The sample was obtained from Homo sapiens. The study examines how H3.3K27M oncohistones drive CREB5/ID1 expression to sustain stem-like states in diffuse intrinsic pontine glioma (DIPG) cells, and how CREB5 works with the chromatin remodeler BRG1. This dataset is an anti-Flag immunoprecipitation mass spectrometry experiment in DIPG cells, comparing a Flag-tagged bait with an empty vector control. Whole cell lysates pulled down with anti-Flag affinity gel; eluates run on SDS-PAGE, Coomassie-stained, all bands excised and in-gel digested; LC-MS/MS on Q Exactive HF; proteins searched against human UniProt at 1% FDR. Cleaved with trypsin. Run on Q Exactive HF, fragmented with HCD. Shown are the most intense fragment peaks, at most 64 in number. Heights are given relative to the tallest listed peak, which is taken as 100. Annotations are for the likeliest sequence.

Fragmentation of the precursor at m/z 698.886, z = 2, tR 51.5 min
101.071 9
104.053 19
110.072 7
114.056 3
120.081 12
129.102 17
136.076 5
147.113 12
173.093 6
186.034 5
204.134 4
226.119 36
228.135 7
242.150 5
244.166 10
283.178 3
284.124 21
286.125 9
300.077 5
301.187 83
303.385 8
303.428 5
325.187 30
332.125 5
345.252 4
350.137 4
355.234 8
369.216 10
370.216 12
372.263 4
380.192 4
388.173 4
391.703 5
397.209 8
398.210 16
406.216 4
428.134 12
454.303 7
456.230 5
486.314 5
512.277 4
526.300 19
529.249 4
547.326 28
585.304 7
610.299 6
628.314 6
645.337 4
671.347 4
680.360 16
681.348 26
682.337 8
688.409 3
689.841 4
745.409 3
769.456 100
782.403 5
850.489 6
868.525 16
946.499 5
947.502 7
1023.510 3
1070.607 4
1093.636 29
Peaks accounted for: {"101.071": "immonium Q", "104.053": "immonium M", "129.102": "y1-18", "147.113": "y1", "173.093": "b2", "244.166": "y2", "286.125": "b3-18", "325.187": "int PQV", "355.234": "y3-17", "372.263": "y3", "454.303": "y4-17", "456.230": "int MPQV", "526.300": "int PGGSVK", "529.249": "b5", "547.326": "y11^2+", "610.299": "b6-18", "628.314": "b6", "769.456": "y8", "868.525": "y9", "1093.636": "y11"}
Peptide: ATMPQVPGGSVKPK
Confidence: high, 99%
Competing matches: none
Modifications: none
Molecular formula: C61H105N17O18S
Calculated mass: 1395.7544 Da
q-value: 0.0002
Protein: NHS-like protein 1 (NHSL1, Q5SYE7)
Protein's organism: Homo sapiens